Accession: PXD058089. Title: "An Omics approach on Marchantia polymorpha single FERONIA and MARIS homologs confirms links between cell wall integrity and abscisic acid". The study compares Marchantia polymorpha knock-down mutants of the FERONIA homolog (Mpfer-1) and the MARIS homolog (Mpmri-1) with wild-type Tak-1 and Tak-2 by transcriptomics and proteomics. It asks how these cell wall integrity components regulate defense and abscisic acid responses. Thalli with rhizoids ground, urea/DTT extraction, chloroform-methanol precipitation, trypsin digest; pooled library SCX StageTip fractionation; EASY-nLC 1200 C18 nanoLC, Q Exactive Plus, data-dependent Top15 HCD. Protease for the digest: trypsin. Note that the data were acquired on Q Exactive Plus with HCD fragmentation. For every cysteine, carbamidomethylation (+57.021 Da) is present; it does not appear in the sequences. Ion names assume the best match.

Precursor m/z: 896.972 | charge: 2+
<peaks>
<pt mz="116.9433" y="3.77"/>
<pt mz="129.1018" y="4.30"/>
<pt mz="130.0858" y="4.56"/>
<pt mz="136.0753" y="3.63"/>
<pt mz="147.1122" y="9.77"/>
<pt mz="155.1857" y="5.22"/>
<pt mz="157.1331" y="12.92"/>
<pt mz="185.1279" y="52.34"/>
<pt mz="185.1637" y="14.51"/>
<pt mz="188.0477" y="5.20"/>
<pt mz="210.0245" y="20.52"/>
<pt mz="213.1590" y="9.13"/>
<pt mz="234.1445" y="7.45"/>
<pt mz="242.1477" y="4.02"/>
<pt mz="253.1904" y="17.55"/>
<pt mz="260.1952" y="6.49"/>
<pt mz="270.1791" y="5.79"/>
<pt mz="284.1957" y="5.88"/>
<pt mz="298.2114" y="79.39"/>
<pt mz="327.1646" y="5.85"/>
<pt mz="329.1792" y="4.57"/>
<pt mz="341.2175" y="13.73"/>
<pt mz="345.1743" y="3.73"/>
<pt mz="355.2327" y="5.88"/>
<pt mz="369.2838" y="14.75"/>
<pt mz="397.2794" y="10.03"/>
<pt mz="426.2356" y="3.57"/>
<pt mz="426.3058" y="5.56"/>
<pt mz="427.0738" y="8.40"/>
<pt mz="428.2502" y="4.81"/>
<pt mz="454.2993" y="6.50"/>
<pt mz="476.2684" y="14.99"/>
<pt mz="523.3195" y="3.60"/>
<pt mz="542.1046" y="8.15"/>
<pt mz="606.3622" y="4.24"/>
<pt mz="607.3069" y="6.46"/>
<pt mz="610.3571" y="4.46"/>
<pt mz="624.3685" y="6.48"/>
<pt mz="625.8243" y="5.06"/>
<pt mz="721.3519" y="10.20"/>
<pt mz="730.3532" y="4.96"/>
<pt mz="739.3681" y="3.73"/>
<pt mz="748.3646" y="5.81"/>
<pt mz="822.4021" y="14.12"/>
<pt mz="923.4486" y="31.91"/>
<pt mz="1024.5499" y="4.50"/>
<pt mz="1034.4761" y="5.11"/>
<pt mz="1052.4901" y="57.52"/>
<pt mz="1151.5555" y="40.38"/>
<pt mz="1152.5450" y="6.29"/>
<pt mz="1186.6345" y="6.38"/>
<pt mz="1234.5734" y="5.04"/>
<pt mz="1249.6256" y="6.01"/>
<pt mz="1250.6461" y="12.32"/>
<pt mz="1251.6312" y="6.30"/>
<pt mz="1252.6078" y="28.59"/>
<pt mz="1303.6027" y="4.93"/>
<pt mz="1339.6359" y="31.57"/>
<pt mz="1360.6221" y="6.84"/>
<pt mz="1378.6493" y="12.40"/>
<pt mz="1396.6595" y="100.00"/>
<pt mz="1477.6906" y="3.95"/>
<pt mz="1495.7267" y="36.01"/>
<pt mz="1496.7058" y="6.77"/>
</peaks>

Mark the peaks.
147.1122  y1 +K
260.1952  y2 +L
476.2684  y4 +SE
607.3069  y5 +M
721.3519  y6 +N
822.4021  y7 +T
923.4486  y8 +T
1052.4901  y9 +E
1151.5555  y10 +V
1252.6078  y11 +T
1339.6359  y12 +S
1396.6595  y13 +G
1495.7267  y14 +V
748.3646  y14++
185.1279  b2 +LA
298.2114  b3 +I
397.2794  b4 +V
454.2993  b5 +G
1186.6345  b12
129.1018  y1-H2O
130.0858  y1-NH3
1034.4761  y9-H2O
1378.6493  y13-H2O
739.3681  y14-H2O++
523.3195  b6-H2O
624.3685  b7-H2O
157.1331  a2
369.2838  a4
426.3058  a5
185.1637  int IV-CO
213.1590  int IV
270.1791  int IVG
284.1957  int AIV
341.2175  int AIVG
345.1743  int VGST

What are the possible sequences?
LAIVGSTVETTNMSELK
Confidence in the match: 99%

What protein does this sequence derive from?
PITH domain-containing protein (AXG93_1992s1020, A0A176VJ70), residues 152 to 168.